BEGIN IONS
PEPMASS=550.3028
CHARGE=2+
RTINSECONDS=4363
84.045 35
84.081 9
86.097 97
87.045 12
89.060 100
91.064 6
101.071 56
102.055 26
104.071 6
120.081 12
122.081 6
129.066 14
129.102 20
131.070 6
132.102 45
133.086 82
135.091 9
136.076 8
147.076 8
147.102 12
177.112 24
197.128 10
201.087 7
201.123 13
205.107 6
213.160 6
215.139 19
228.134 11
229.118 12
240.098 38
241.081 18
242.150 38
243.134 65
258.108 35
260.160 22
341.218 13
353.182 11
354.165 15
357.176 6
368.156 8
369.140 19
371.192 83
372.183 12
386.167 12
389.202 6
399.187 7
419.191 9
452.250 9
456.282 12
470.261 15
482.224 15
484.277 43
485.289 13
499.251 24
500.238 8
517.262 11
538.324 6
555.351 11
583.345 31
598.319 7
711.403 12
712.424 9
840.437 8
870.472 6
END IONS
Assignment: LEQLVQEQL, very strong
Molecular formula: C48H82N12O17 | Backbone bonds with an ion: 7 of 8 | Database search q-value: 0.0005 | Protein: Bcl-2-like protein 12 (BCL2L12, Q9HB09) | Location: 98-106 | Organism: Homo sapiens | Stretches of unproven order: L1-E2
Labelled peaks:
- 84.045: imm(E-H2O)
- 86.097: imm(L/I)
- 101.071: imm(Q)
- 102.055: imm(E)
- 132.102: y1
- 215.139: a2
- 242.150: y2-H2O
- 243.134: b2
- 260.160: y2
- 341.218: int QLV
- 353.182: b3-H2O
- 354.165: b3-NH3
- 357.176: int VQE
- 368.156: int QEQ-H2O
- 371.192: b3
- 386.167: int QEQ
- 389.202: y3
- 456.282: a4
- 470.261: int EQLV
- 484.277: b4
- 499.251: y4-H2O
- 500.238: y4-NH3
- 517.262: y4
- 555.351: a5
- 583.345: b5
- 598.319: y5-H2O
- 711.403: b6

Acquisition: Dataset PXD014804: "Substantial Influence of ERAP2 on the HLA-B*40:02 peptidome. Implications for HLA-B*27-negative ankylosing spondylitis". The specimen is from Homo sapiens. Experimental condition: strain: HMy2.C1R transfected with HLA-B*40:02; material: B lymphoblastoid cells; extract: HLA class I-bound peptides (W6/32 immunoaffinity, acid elution). No protease digestion was performed before the peptides were measured. Measured on Q Exactive (HCD).